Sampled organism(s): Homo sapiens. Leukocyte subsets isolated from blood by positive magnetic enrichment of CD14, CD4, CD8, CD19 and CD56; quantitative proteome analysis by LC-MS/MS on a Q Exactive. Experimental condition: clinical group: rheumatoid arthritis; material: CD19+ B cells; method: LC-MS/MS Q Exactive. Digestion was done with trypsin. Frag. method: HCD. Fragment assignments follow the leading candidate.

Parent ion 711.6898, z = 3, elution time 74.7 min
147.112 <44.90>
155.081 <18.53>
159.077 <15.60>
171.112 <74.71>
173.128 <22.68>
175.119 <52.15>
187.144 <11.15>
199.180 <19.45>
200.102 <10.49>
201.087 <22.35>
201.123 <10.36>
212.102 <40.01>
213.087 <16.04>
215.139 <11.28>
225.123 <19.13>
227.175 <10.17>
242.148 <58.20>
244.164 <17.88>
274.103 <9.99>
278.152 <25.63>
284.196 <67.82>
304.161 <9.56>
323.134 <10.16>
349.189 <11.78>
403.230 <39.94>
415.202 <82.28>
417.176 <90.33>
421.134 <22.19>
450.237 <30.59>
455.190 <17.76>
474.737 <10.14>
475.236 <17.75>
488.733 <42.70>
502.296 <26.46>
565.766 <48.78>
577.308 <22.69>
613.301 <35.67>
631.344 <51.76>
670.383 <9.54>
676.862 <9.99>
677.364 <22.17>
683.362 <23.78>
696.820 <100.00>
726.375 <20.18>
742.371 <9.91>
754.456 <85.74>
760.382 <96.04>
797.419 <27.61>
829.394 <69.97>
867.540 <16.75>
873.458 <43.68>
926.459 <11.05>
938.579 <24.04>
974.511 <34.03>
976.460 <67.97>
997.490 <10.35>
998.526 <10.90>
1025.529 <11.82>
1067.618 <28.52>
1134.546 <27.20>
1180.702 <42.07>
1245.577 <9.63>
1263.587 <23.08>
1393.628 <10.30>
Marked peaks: 175.12 (y1 +R) | 304.16 (y2 +E) | 403.23 (y3 +V) | 502.30 (y4 +V) | 631.34 (y5 +E) | 760.38 (y6 +E) | 873.46 (y7 +L) | 974.51 (y8 +T) | 1134.55 (y9 +C[+57.0215]) | 1263.59 (y10 +E) | 171.11 (b2 +AV) | 284.20 (b3 +L) | 670.38 (b7) | 742.37 (y6-H2O) | 1245.58 (y10-H2O) | 274.10 (int(ASD))
Best match: AVLLASDAQEC[+57.0215]TLEEVVER isolated at M+1 [90%]
Modified residues: carbamidomethylation on C11 | Intensity explained: 29% | Backbone bonds with an ion: 13 of 18 | Source protein: Inverted formin-2 (INF2, Q27J81) | Organism: Homo sapiens | Order taken from the database: A1-V2, L4-D7, A8-Q9